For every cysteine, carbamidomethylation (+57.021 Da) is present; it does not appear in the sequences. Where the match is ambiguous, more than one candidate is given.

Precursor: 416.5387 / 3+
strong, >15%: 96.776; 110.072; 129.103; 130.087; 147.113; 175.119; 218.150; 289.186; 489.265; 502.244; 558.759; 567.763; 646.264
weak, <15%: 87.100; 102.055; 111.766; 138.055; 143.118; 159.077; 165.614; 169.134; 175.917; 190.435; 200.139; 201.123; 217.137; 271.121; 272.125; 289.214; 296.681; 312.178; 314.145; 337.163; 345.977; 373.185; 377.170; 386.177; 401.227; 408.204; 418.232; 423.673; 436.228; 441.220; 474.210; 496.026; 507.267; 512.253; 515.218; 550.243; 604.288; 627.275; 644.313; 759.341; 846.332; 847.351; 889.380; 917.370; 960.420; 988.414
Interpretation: IMRGEGDAEAAK (secure, 99%)
Modified residues: none; Elemental formula: C50H86N16O19S; Error: -2.7 ppm; Intensity explained: 62%; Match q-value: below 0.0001; From protein: Modulator of FtsH protease HflC (hflC, P0ABC5); Protein positions: 270-281; Species: Escherichia coli
Fragment matches: 102.055 = imm(E); 129.103 = y1-H2O; 130.087 = y1-NH3; 147.113 = y1; 200.139 = y2-H2O; 201.123 = b3++; 217.137 = a2; 218.150 = y2; 272.125 = AEA internal; 289.186 = y3; 314.145 = b6-NH3++; 401.227 = b3; 418.232 = y4; 441.220 = b4-NH3; 474.210 = MRGE internal; 489.265 = y5; 502.244 = y10++; 558.759 = y11-H2O++; 567.763 = y11++; 604.288 = y6; 644.313 = b6; 759.341 = b7

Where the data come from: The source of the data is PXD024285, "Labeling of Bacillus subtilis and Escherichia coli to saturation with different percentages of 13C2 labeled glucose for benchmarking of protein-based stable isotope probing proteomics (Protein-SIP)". Organisms in this study: Escherichia coli and Bacillus subtilis subsp. subtilis 6051-HGW. Cell pellets lysed in SDS/DTT buffer at 95 °C, FASP tryptic digestion; 400-800 ng peptides on C18 precolumn and 50 cm PepMap C18 column, 140 min gradient, Q Exactive Plus, MS1 resolution 70,000, data-dependent MS/MS. Experimental condition: strain: K12; material: cells; medium: M9 minimal medium with glucose; treatment: glucose-2-13C labeling; dose: 0% 13C2 glucose (natural abundance). Enzymatic digestion was performed using trypsin. Instrument and fragmentation method: Q Exactive Plus, HCD.